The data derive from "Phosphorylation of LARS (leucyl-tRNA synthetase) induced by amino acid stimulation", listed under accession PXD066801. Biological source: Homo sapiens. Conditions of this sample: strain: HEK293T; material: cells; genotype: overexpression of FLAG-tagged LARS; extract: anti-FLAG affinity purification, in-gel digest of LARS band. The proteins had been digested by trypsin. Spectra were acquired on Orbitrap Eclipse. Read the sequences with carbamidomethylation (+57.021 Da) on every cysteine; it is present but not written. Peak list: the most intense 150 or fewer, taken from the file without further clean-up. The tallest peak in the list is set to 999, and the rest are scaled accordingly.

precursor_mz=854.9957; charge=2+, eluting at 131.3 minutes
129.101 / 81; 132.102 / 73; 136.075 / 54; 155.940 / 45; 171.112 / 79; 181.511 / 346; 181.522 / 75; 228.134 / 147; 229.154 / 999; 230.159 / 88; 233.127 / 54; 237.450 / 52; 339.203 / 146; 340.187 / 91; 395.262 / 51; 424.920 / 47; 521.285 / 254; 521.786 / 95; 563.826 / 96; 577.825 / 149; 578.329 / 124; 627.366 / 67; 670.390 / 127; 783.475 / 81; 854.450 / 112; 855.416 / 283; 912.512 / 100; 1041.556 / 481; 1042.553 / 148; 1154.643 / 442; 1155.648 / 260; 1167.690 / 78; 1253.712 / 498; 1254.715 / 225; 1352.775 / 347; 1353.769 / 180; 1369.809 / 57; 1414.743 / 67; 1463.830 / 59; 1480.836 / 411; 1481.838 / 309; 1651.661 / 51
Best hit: KGGISNILEELVVQPL [confident, 99%]
Theoretical neutral mass: 1707.9771 Da
Precursor error: -0.1 ppm
Intensity explained: 79%
Cleavages seen: 9 of 15
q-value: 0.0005
From protein: T-complex protein 1 subunit delta (CCT4, P50991)
Location: 497-512
Species: Homo sapiens
Specificity: one end was not made by the enzyme
Residues whose order the peaks leave open: K1-I7
Fragment matches: 132.102 -> y1; 171.112 -> internal-GI; 228.134 -> internal-NI; 229.154 -> y2; 230.159 -> y2 iso1; 339.203 -> b4-NH3; 340.187 -> y3-NH3; 521.285 -> b10++; 521.786 -> b10++ iso1; 577.825 -> b11++; 578.329 -> b11++ iso1; 627.366 -> b12++; 670.390 -> b7; 783.475 -> b8; 912.512 -> b9; 1041.556 -> b10; 1042.553 -> b10 iso1; 1154.643 -> b11; 1155.648 -> b11 iso1; 1253.712 -> b12; 1254.715 -> b12 iso1; 1352.775 -> b13; 1353.769 -> b13 iso1; 1463.830 -> b14-NH3; 1480.836 -> b14; 1481.838 -> b14 iso1